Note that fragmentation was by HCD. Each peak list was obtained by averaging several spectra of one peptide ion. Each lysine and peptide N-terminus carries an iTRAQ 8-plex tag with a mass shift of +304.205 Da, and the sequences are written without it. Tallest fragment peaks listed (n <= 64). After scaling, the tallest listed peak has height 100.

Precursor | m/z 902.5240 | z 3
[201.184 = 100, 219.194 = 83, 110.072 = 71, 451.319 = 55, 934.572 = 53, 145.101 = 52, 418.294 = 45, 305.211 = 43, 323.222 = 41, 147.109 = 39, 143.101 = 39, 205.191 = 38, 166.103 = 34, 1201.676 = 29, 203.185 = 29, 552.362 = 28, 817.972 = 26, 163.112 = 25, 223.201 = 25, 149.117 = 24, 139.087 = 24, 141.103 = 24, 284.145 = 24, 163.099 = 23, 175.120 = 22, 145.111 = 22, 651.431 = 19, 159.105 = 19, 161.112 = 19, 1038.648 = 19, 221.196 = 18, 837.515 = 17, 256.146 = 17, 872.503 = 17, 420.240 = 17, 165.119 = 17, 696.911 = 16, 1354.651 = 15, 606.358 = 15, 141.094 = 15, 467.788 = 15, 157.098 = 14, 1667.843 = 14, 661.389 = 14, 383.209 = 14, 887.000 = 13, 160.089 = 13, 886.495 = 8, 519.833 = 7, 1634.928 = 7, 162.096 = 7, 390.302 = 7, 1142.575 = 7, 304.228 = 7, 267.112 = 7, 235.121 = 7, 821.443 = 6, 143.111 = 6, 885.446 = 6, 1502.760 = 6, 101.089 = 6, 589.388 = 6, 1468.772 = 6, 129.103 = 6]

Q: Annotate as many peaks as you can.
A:
  110.072 imm. H
  305.211 whole tag
  383.209 internal PWV
  390.302 a1
  418.294 b1
  451.319 y1
  467.788 y5++
  519.833 b4++
  552.362 y2
  606.358 b3
  651.431 y3
  661.389 b7++
  696.911 b8++
  817.972 b10++
  837.515 y4
  886.495 b11++
  887.000 b11++ M+1
  934.572 y5
  1038.648 b4
  1634.928 b10

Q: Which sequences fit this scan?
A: LGMKPGEAIEHPWVTK, almost certain, 99%

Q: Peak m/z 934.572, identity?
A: The identity of the m/z 934.572 peak is y5: the last 5 residues (PWVTK), charge 1+.

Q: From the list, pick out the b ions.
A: b1, b3, b4, b7, b8, b10 and b11.

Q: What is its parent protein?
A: Protein translocase subunit SecA (secA, P10408), residues 610 to 625.

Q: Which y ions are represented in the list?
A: y1, y2, y3, y4 and y5.